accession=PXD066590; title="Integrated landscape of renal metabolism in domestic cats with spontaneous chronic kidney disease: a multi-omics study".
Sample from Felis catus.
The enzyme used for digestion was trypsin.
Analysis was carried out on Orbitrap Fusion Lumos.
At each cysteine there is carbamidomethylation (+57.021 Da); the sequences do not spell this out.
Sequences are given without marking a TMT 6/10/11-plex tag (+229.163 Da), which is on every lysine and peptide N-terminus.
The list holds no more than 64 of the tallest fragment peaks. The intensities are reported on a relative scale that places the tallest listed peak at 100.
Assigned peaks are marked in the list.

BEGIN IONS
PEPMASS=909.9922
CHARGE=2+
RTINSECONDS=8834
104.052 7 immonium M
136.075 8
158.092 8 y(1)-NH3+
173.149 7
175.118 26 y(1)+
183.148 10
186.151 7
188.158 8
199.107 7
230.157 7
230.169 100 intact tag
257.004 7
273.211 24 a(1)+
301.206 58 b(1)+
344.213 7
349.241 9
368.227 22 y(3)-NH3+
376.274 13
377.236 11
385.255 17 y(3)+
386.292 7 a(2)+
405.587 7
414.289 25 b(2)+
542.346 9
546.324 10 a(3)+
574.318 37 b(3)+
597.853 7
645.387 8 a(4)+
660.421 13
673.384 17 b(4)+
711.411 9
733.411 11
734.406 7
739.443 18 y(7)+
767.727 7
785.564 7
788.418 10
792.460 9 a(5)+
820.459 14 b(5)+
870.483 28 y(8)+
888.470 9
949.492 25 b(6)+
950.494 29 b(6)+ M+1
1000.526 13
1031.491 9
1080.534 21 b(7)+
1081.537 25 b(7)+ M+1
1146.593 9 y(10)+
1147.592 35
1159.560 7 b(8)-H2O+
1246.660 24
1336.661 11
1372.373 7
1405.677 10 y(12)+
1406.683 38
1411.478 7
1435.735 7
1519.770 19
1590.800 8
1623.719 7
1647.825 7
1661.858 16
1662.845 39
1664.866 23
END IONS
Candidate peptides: {"ALCVFEMPTGVPLR": 0.99}
Mods: only the fixed ones; Chemical formula: C79[13C]4H136N19[15N]O21S2; Calculated monoisotopic mass: 1817.9735 Da; Bonds covered: 9 of 13; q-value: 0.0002; Order not fixed by the main ion series: P8-V11, P12-L13